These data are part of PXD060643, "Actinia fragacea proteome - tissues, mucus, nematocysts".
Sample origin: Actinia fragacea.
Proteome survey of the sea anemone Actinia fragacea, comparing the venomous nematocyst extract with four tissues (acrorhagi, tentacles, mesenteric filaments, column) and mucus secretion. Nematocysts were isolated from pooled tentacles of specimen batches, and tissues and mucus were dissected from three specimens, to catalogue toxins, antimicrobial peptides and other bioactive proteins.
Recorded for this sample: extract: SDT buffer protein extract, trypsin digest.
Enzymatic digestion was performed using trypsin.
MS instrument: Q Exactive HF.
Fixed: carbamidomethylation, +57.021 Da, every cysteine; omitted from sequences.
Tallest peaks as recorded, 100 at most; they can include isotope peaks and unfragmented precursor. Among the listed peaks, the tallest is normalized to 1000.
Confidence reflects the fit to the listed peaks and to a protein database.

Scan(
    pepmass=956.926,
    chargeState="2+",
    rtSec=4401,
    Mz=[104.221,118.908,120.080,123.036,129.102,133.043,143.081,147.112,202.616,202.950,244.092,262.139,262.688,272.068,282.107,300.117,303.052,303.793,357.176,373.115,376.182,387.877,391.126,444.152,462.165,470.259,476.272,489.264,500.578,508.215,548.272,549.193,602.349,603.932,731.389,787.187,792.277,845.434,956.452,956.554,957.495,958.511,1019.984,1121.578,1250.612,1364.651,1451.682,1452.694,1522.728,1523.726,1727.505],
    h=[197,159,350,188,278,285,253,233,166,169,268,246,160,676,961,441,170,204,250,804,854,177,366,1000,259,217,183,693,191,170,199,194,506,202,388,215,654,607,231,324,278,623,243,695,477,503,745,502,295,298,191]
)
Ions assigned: 129.102 = y1-H2O, 133.043 = C(cam) immonium, 147.112 = y1, 244.092 = internal-NE, 262.139 = y2, 272.068 = b2-H2O, 357.176 = internal-LNE, 373.115 = b3-H2O, 376.182 = y3, 391.126 = b3, 444.152 = b4-H2O, 462.165 = b4, 470.259 = internal-LNEL, 489.264 = y4, 549.193 = b5, 602.349 = y5, 731.389 = y6, 792.277 = b7, 845.434 = y7, 1121.578 = y9, 1250.612 = y10, 1364.651 = y11, 1451.682 = y12, 1452.694 = y12 M+1, 1522.728 = y13, 1523.726 = y13 M+1
Rank 1: (ac)-SCTASNEYLNELLNDK
Posterior probability: 0.90
Could also be: n/a
Chemical formula: C79H125N21O32S | Theoretical neutral mass: 1911.8520 Da | Explained intensity: 65% | Bonds covered: 12 of 15 | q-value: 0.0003 | Protein: Protein quaking-like isoform X1 (LOC116290262, A0A6P8H9I7) | Position in protein: 2-17 | Measured neutral mass: 1911.837 Da | Residues whose order the peaks leave open: S1-T3, Y8-L9